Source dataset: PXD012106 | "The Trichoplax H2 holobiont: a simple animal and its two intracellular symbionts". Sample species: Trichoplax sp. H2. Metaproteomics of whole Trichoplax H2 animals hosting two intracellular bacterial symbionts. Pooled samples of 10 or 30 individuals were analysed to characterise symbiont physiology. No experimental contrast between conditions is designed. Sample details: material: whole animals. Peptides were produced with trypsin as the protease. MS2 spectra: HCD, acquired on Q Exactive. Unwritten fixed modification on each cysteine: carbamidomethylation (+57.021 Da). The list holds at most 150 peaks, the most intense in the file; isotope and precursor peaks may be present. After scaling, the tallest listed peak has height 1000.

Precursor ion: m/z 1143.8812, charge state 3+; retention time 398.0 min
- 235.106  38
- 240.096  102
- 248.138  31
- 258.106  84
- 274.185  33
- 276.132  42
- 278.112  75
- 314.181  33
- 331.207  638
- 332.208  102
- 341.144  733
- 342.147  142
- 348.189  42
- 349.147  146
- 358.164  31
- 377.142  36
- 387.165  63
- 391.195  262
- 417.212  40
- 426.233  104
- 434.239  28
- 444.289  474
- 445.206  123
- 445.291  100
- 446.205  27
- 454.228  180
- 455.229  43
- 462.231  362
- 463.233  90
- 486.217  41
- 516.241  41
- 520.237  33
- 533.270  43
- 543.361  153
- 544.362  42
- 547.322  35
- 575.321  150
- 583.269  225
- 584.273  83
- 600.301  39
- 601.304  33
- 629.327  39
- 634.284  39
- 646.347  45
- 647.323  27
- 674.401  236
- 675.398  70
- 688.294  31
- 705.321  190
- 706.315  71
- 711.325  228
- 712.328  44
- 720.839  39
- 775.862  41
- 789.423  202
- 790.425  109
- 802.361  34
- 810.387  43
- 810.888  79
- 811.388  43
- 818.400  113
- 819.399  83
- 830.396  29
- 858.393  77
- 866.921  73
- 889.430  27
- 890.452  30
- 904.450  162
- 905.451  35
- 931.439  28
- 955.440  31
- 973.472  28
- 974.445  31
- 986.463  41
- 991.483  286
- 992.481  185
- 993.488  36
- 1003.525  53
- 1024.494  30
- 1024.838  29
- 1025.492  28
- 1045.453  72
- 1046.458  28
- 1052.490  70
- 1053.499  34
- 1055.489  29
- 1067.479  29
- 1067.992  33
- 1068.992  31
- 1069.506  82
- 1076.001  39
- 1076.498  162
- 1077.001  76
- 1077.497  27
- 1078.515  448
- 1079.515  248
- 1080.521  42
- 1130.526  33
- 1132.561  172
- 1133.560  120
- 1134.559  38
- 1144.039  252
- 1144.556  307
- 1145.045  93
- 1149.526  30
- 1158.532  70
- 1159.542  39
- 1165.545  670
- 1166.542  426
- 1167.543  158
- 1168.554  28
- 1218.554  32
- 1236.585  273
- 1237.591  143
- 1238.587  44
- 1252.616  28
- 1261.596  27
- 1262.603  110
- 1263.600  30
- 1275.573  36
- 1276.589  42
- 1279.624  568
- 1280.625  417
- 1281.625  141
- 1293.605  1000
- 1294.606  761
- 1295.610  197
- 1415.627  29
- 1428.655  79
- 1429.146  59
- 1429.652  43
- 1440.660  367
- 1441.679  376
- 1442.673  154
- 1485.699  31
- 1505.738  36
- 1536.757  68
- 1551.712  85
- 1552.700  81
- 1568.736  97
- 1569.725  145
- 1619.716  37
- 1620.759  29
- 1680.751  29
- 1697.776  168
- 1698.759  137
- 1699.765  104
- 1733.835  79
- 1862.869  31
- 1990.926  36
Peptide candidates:
#1 LNYAIANKDEFPQDIEQFGASSSDDMVIGVR (prob. 0.99)
Modified residues: none; Intensity explained: 77%; Protein: Protein disulfide-isomerase (TRIADDRAFT_63251, B3RSE4); Measured neutral mass: 3428.622 Da; Order taken from the database: L1-Y3, N7-D9, P12-D14, V30-R31
Fragment assignments:
ion	m/z
int(YA)	235.106
int(EQ-H2O)	240.096
int(QF-CO)	248.138
int(EQ)	258.106
y2	274.185
int(QF)	276.132
int(NY)	278.112
y3-NH3	314.181
y3	331.207
y3 isotope	332.208
int(PQD)	341.144
int(PQD) isotope	342.147
int(YAI)	348.189
int(NYA)	349.147
b3	391.195
a4	434.239
y4	444.289
b4-NH3	445.206
y4 isotope	445.291
b4-NH3 isotope	446.205
int(PQDI)	454.228
int(PQDI) isotope	455.229
b4	462.231
b4 isotope	463.233
int(QDIE)	486.217
int(KDEF)	520.237
y5	543.361
y5 isotope	544.362
a5	547.322
b5	575.321
y11^2	583.269
b6-NH3	629.327
b6	646.347
y6	674.401
y6 isotope	675.398
int(PQDIEQ)	711.325
int(PQDIEQ) isotope	712.328
y14^2	720.839
y15-H2O^2	775.862
y7	789.423
y7 isotope	790.425
b14^2	810.387
b14^2 isotope	810.888
b14^2 2nd isotope	811.388
b15^2	866.921
y8	904.450
y8 isotope	905.451
b16^2	931.439
y9-H2O	973.472
y9-NH3	974.445
b17-H2O^2	986.463
y9	991.483
y9 isotope	992.481
y9 2nd isotope	993.488
b9	1003.525
y20-NH3^2	1067.479
y20^2	1076.001
y10	1078.515
y10 isotope	1079.515
y10 2nd isotope	1080.521
b10	1132.561
b10 isotope	1133.560
b10 2nd isotope	1134.559
y21^2	1149.526
y11	1165.545
y11 isotope	1166.542
y11 2nd isotope	1167.543
y11 3rd isotope	1168.554
y12-H2O	1218.554
y12	1236.585
y12 isotope	1237.591
y12 2nd isotope	1238.587
b11-H2O	1261.596
b11-NH3	1262.603
b11-NH3 isotope	1263.600
y13-H2O	1275.573
y13-NH3	1276.589
b11	1279.624
b11 isotope	1280.625
b11 2nd isotope	1281.625
y13	1293.605
y13 isotope	1294.606
y13 2nd isotope	1295.610
y14	1440.660
y15-NH3	1551.712
y15	1568.736
b29-H2O^2	1569.725
b30-NH3^2	1619.716
y16-NH3	1680.751
y16	1697.776